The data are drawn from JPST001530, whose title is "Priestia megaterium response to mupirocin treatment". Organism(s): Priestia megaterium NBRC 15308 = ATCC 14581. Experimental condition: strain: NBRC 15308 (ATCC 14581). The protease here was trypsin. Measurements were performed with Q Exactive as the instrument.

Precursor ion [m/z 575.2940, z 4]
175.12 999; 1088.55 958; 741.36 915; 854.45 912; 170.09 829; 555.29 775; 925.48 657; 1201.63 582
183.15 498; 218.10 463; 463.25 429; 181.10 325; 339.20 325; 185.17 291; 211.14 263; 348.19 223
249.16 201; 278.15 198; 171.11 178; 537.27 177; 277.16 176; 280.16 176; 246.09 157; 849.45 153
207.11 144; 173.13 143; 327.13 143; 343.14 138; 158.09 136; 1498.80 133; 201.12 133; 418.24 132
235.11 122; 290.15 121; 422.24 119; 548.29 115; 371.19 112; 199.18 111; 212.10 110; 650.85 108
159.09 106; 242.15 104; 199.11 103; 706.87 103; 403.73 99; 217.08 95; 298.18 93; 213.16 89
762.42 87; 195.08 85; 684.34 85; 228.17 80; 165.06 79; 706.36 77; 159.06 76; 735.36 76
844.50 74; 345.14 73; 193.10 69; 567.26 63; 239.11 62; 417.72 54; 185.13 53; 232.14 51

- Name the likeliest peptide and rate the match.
  NMPLQTDPTVLYALGEHKDR
Conf.: firm

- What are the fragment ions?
  158.09 (y1-NH3+) | 171.11 (int(LG)) | 173.13 (int(TV-CO)) | 175.12 (y1+) | 181.10 (int(PT-H2O)) | 183.15 (int(PL-CO)) | 185.13 (int(AL)) | 185.17 (int(VL-CO)) | 199.11 (int(PT)) | 201.12 (int(TV)) | 207.11 (int(YA-CO)) | 211.14 (int(PL)) | 213.16 (int(VL)) | 217.08 (int(TD)) | 218.10 (a2+) | 235.11 (int(YA)) | 242.15 (int(LQ)) | 246.09 (b2+) | 249.16 (int(LY-CO)) | 277.16 (int(LY)) | 278.15 (y4++) | 280.16 (int(PTV-H2O)) | 290.15 (y2+) | 298.18 (int(PTV)) | 327.13 (int(QTD-H2O)) | 339.20 (int(PLQ)) | 343.14 (b3+) | 345.14 (int(QTD)) | 348.19 (int(LYA)) | 371.19 (y6++) | 418.24 (y3+) | 463.25 (y8++) | 567.26 (b5-NH3+) | 650.85 (y11++) | 684.34 (y5+) | 741.36 (y6+) | 854.45 (y7+) | 925.48 (y8+) | 1088.55 (y9+) | 1201.63 (y10+) | 1498.80 (y13+)

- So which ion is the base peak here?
  The peak at m/z 175.12 is assigned to y1+, which represents the last residue (R), charge 1+.

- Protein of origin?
  Endolytic murein transglycosylase (mltG, A0A0B6AYW2), residues 266 to 285.